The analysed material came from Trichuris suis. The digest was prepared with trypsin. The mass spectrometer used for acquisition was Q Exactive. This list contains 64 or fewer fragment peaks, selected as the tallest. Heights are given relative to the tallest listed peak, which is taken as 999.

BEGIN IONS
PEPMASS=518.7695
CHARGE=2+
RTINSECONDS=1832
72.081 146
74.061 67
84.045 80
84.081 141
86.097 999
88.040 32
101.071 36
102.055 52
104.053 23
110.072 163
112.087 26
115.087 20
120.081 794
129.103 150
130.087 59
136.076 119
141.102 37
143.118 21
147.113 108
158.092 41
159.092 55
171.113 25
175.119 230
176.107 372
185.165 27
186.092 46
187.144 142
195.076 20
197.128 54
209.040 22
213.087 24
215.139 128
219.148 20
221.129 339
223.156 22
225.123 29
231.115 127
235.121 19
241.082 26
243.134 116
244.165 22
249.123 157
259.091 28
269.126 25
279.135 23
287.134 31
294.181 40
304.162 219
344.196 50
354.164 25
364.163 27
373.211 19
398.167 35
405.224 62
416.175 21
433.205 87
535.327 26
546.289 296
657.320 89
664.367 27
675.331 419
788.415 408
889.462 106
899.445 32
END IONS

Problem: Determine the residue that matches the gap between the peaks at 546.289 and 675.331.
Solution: A residue mass of 129.043, that of glutamate (E), matches the observed gap of 129.042.

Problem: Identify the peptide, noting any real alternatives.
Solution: FTIEIEER
How sure: 0.99

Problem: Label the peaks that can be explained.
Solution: 175.12 = y1 +R | 304.16 = y2 +E | 433.21 = y3 +E | 546.29 = y4 +I | 675.33 = y5 +E | 788.42 = y6 +I | 889.46 = y7 +T | 249.12 = b2 +FT | 158.09 = y1-NH3 | 287.13 = y2-NH3 | 416.18 = y3-NH3 | 657.32 = y5-H2O | 231.12 = b2-H2O | 344.20 = b3-H2O | 221.13 = a2 | 187.14 = internal TI-CO | 197.13 = internal TI-H2O | 215.14 = internal TI | 225.12 = internal IE-H2O | 241.08 = internal EE-H2O | 243.13 = internal IE | 259.09 = internal EE | 74.06 = T immonium | 84.05 = E-H2O immonium | 86.10 = L/I immonium | 102.06 = E immonium | 112.09 = R-NH3 immonium | 120.08 = F immonium